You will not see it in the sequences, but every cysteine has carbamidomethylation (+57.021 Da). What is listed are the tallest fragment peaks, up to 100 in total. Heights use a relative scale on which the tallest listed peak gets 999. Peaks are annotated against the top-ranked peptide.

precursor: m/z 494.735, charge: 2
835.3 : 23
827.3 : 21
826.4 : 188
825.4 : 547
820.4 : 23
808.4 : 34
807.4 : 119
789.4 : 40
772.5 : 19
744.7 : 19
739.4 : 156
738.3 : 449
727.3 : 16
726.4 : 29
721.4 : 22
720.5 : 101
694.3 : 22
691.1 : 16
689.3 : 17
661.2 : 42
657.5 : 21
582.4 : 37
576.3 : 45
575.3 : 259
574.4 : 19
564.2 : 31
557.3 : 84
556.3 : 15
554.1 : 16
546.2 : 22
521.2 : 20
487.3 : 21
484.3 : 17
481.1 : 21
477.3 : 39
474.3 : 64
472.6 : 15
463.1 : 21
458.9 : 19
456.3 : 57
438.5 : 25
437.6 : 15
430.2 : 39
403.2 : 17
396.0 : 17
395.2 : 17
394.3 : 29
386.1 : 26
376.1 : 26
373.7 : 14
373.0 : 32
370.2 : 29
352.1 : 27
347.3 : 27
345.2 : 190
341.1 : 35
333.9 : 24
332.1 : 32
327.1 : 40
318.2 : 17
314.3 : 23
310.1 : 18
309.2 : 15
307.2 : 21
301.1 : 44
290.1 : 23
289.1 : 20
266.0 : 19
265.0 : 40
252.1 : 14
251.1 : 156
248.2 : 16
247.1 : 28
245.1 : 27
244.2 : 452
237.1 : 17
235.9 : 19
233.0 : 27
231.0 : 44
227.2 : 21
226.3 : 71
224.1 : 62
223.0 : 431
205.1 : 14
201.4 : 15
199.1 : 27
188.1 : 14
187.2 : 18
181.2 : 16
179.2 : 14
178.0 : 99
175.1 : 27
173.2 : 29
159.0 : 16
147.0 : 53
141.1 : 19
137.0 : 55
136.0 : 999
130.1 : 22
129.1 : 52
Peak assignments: 147.0 [y1 +K], 244.2 [y2 +P], 345.2 [y3 +T], 474.3 [y4 +E], 575.3 [y5 +T], 738.3 [y6 +Y], 825.4 [y7 +S], 251.1 [b2 +YS], 129.1 [y1-H2O], 456.3 [y4-H2O], 557.3 [y5-H2O], 807.4 [y7-H2O], 233.0 [b2-H2O], 223.0 [a2], 386.1 [a3], 576.3 [y5 13C], 739.4 [y6 13C], 826.4 [y7 13C]
Candidate peptides:
* YSYTETPK	99%
Calculated mass: 987.4549 Da
Cleavages seen: 7 of 7

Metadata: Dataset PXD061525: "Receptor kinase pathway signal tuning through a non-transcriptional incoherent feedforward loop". Material from Arabidopsis thaliana was analysed. The digestion used trypsin. Measured on Orbitrap Fusion. Fragment masses are of low resolution, good to about 0.5 m/z.